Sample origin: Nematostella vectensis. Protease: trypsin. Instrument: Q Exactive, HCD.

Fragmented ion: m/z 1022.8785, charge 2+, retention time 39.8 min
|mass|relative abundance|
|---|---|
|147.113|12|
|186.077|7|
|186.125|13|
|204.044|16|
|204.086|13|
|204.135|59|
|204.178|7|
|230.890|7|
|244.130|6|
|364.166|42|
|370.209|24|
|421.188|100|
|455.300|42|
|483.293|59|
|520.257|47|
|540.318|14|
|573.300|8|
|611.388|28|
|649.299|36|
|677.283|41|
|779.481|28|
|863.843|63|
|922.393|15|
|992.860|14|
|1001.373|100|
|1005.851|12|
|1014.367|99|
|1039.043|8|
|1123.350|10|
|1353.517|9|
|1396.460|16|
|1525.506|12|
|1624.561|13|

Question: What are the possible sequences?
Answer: [Carbamyl]-C[Carbamidomethyl]DGSNDC[Carbamidomethyl]RDGTDEVGC[Carbamidomethyl]GK, strong, 90%

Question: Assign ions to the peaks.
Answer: 147.113 is y1, 186.125 is y2-18, 204.044 is b1, 204.135 is y2, 364.166 is y3, 421.188 is y4, 520.257 is y5, 649.299 is y6, 677.283 is y12^2, 863.843 is y16^2, 922.393 is y9, 1014.367 is p-17^2, 1123.350 is b9, 1396.460 is b12, 1525.506 is b13, 1624.561 is b14

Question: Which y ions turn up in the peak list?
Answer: y1, y2, y3, y4, y5, y6, y9, y12 and y16.

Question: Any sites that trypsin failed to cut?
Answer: 1 missed: after R8.

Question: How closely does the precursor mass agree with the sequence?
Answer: The computed m/z is 1022.8731; the error is therefore +5.3 ppm.